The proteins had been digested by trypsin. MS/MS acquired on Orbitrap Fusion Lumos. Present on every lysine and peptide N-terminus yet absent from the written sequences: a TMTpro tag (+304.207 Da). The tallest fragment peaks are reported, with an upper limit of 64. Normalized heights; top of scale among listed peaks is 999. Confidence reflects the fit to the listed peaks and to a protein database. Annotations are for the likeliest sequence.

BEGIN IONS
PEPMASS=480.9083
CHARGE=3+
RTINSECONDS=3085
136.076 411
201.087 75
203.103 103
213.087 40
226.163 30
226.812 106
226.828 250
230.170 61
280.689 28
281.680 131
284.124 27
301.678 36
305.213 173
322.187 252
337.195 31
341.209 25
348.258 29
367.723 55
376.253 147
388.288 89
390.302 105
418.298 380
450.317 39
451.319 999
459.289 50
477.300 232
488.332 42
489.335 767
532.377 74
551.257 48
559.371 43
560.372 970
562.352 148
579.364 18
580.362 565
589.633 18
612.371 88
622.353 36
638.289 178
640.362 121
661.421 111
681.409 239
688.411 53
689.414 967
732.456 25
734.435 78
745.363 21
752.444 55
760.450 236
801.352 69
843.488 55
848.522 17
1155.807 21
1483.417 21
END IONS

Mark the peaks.
| m/z | ion |
|---|---|
| 136.076 | imm. Y |
| 305.213 | cleaved tag |
| 322.187 | y2+ |
| 348.258 | a1+ |
| 376.253 | b1+ |
| 459.289 | b2-H2O+ |
| 477.300 | b2+ |
| 551.257 | y4+ |
| 612.371 | a3+ |
| 622.353 | b3-H2O+ |
| 638.289 | y5+ |
| 640.362 | b3+ |
| 801.352 | y6+ |

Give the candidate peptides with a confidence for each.
1. ATYYSNDFR 0.99
Likely co-fragmented peptide: LAAEATEK, 3+, precursor 480.96. Ions: y1+ 451.319, b2+ 489.335, b3+ 560.372, y2+ 580.362, y3+ 681.409, b4+ 689.414, y4+ 752.444, b5+ 760.450